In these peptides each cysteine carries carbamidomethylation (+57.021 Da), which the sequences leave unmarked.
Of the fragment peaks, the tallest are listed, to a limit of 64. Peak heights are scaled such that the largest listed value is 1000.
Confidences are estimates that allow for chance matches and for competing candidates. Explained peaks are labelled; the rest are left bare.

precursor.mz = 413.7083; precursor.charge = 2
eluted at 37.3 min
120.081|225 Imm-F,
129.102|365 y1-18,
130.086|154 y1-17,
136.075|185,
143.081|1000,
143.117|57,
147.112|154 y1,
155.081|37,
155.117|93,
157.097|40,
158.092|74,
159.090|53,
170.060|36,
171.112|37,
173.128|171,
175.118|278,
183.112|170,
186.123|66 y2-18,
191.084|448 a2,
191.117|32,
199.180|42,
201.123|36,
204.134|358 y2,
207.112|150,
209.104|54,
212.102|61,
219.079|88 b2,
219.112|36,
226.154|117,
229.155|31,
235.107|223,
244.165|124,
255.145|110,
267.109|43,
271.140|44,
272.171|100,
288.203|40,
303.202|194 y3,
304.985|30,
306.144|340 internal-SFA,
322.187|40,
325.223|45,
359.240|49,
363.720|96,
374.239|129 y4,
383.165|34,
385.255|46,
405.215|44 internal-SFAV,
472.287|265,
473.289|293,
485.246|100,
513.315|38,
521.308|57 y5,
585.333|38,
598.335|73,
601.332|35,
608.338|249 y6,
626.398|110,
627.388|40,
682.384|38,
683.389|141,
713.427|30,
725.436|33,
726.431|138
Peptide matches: {"SMSFAVGK": 0.99}
Modified residues: none | Calculated monoisotopic mass: 825.4055 Da | Precursor error: -4.1 ppm | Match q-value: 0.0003 | Observed mass: 825.402 Da

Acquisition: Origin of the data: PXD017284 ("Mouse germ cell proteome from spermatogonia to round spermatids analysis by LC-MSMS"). The sample derives from Mus musculus. Sample details: material: male germ cells; fraction: fraction 4. Peptides were produced with trypsin as the protease. Spectra were acquired by HCD fragmentation; the instrument was Q Exactive HF.